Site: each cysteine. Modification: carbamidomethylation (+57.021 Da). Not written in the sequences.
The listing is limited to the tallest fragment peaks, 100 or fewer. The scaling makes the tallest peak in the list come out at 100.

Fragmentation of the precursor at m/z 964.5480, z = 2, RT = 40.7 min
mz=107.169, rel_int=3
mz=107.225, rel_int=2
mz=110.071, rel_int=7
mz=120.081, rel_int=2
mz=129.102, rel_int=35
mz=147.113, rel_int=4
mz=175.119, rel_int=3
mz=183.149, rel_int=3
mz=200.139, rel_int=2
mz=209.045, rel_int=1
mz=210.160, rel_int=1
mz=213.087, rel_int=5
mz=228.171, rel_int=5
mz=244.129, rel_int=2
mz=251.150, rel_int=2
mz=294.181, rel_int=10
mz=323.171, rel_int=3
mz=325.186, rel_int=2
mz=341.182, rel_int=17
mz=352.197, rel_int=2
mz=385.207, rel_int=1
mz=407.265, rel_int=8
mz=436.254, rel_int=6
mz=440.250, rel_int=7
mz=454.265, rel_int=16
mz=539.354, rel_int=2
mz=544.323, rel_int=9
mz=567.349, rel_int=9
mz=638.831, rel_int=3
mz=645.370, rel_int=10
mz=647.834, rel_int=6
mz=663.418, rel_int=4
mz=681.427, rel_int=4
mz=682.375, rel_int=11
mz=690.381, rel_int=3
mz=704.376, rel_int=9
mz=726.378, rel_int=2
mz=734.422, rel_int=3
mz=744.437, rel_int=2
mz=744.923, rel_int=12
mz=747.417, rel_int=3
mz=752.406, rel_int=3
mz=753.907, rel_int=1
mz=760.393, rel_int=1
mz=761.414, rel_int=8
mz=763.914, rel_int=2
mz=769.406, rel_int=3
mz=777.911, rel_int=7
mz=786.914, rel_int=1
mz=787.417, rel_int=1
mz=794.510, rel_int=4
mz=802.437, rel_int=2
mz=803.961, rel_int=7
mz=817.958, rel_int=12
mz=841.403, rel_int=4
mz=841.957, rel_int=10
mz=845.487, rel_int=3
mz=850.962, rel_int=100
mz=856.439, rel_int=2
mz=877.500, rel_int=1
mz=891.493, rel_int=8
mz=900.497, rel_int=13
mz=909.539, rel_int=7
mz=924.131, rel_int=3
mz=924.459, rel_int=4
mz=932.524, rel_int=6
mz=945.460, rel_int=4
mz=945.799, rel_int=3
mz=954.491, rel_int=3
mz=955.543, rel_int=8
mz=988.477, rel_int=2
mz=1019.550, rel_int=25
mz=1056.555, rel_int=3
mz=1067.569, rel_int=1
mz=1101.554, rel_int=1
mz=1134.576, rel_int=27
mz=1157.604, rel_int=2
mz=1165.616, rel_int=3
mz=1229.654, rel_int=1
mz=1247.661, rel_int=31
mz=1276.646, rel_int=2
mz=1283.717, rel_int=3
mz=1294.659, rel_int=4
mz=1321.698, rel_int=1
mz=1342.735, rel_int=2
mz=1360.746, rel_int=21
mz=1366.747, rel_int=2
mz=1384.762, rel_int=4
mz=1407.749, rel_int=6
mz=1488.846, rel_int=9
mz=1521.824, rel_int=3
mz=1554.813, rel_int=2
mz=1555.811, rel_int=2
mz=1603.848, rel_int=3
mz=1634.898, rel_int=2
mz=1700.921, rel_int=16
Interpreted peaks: 110.071 [immonium H], 120.081 [immonium F], 129.102 [y1-H2O], 147.113 [y1], 210.160 [b2-H2O], 213.087 [int(PD)], 228.171 [b2], 244.129 [int(DK)], 251.150 [int(HL)], 294.181 [y2], 341.182 [int(PDK)], 352.197 [int(THL)], 407.265 [y3], 440.250 [b4], 454.265 [int(PDKL)], 544.323 [y4], 567.349 [int(PDKLL)], 645.370 [y5], 663.418 [b6-H2O], 681.427 [b6], 682.375 [int(PDKLLD)], 744.437 [y6], 744.923 [y13++], 752.406 [b14-H2O++], 761.414 [b14++], 794.510 [b7], 802.437 [y14++], 817.958 [b15++], 841.957 [y15-H2O++], 845.487 [y7], 850.962 [y15++], 891.493 [b16++], 900.497 [y16++], 909.539 [b8], 932.524 [y8], 955.543 [p-H2O++], 1019.550 [y9], 1134.576 [y10], 1229.654 [y11-H2O], 1247.661 [y11], 1283.717 [b12], 1342.735 [y12-H2O], 1360.746 [y12], 1366.747 [b13-H2O], 1384.762 [b13], 1488.846 [y13], 1521.824 [b14], 1634.898 [b15], 1700.921 [y15]
Shortlist:
- KVPDKLLDSSTVTHLFK, 99%
PTMs: none; Elemental formula: C88H146N22O26; Calculated mass: 1927.0779 Da; Mass error: +1.9 ppm; Matched intensity: 79%; Bond coverage: 16 of 16; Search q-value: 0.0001; Taxon: Homo sapiens; Stretches of unproven order: none

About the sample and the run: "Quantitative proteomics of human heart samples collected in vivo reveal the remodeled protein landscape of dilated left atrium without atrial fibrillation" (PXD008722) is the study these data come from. Sample: Homo sapiens. The proteins had been digested by trypsin. MS2 spectra: HCD, acquired on Q Exactive.